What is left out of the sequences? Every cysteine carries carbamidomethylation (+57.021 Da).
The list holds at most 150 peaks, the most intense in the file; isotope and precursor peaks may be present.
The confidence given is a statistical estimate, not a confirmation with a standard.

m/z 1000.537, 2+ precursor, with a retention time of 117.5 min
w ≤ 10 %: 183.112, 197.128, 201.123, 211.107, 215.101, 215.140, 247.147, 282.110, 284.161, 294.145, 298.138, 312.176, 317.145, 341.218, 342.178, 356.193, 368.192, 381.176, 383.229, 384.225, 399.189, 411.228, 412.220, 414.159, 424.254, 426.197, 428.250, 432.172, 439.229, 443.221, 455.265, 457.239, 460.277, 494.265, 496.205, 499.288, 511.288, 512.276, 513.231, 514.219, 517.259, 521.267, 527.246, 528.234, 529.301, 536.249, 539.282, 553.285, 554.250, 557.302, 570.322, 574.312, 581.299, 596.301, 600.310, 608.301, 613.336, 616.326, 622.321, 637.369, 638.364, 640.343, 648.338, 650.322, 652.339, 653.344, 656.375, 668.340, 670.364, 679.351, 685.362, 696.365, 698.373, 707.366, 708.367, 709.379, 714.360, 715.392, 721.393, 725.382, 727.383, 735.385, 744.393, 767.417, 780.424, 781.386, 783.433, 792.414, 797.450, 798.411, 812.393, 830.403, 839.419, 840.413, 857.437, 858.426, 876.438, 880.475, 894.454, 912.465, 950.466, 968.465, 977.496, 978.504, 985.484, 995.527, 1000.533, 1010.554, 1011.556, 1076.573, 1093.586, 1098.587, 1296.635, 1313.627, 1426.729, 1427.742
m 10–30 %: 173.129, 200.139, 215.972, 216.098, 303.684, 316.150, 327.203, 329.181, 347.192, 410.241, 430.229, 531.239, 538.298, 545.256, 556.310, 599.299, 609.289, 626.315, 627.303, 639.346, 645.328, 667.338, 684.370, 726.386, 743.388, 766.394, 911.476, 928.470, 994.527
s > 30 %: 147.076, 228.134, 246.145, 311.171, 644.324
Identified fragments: 147.076 [y1+] | 246.145 [y2+] | 347.192 [y3+] | 460.277 [y4+] | 574.312 [y5+] | 215.101 [b2+] | 316.150 [b3+] | 531.239 [b5+] | 644.324 [b6+] | 743.388 [b7+] | 857.437 [b8+] | 928.470 [b9+] | 985.484 [b10+] | 1098.587 [b11+] | 1426.729 [b14+] | 228.134 [y2-H2O+] | 329.181 [y3-H2O+] | 556.310 [y5-H2O+] | 557.302 [y5-NH3+] | 670.364 [y6-NH3+] | 783.433 [y7-H2O+] | 298.138 [b3-H2O+] | 399.189 [b4-H2O+] | 513.231 [b5-H2O+] | 514.219 [b5-NH3+] | 626.315 [b6-H2O+] | 627.303 [b6-NH3+] | 725.382 [b7-H2O+] | 839.419 [b8-H2O+] | 840.413 [b8-NH3+] | 968.465 [b10-NH3+] | 1296.635 [b13-NH3+] | 616.326 [a6+] | 715.392 [a7+] | 1000.533 [prec++] | 173.129 [internal TV-CO] | 183.112 [internal TV-H2O] | 197.128 [internal LT-H2O] | 201.123 [internal TV] | 215.140 [internal LT] | 216.098 [internal TN] | 317.145 [internal TTN] | 327.203 [internal NLV] | 341.218 [internal INL] | 342.178 [internal NIN] | 356.193 [internal NAGL] | 428.250 [internal TNLV] | 430.229 [internal TTNL] | 432.172 [internal DTTN] | 443.221 [internal TNIN] | 247.147 [y2+ isotope] | 645.328 [b6+ isotope] | 744.393 [b7+ isotope] | 1427.742 [b14+ isotope]
Best hit: VDTTNLVNAGLTNINLTVQ
ID confidence: 99%
Not ruled out: none in contention
Modifications: none | Monoisotopic mass: 1999.0586 Da | Bond coverage: 14 of 18 | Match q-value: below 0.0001 | Protein match: Helix-turn-helix domain-containing protein (IGS65_007530, A0AAX1K288) | Protein's organism: Streptococcus mutans | Order not fixed by the main ion series: V1-D2, T4-N5, T12-I14

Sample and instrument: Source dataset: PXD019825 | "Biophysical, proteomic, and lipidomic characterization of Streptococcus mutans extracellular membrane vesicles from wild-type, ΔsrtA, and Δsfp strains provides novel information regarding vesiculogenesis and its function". This sample is of Streptococcus mutans serotype C origin. The sample: material: cytoplasmic membrane; medium: Terleckyj defined medium; genotype: wild type. Digestion: trypsin. For these measurements the instrument was Q Exactive HF.